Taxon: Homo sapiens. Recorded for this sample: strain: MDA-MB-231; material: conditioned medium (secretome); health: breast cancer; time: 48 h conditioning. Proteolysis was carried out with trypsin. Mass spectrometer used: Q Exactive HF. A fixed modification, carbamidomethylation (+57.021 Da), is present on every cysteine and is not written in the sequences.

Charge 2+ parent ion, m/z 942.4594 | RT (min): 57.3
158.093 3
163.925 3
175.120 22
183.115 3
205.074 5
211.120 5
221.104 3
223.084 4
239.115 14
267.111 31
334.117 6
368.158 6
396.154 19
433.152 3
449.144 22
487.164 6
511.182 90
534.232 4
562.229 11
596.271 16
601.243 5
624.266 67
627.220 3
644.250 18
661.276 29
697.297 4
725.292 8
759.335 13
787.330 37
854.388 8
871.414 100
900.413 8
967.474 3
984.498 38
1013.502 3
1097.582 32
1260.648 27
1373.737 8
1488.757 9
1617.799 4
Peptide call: (+27.99)-THEDLYIIPIPNCDR (0.90)
Formula: C82H126N22O27S
Mass error: +8.4 ppm
Explained intensity: 88%
Bonds covered: 9 of 14
Precursor neutral mass: 1882.904 Da
Assigned peaks:
y(1): 175.12
y(5): 661.28
y(7): 871.41
y(8): 984.50
y(9): 1097.58
y(10): 1260.65
y(11): 1373.74
y(12): 1488.76
y(13): 1617.80
b(2): 267.11
b(3): 396.15
b(4): 511.18
b(5): 624.27
b(6): 787.33
b(7): 900.41
b(8): 1013.50
y(1)-NH3: 158.09
y(3)-NH3: 433.15
y(5)-NH3: 644.25
y(7)-NH3: 854.39
y(8)-NH3: 967.47
a(2): 239.12
a(3): 368.16
a(5): 596.27
a(6): 759.34
int. PNCD: 487.16
int. PIPNCD: 697.30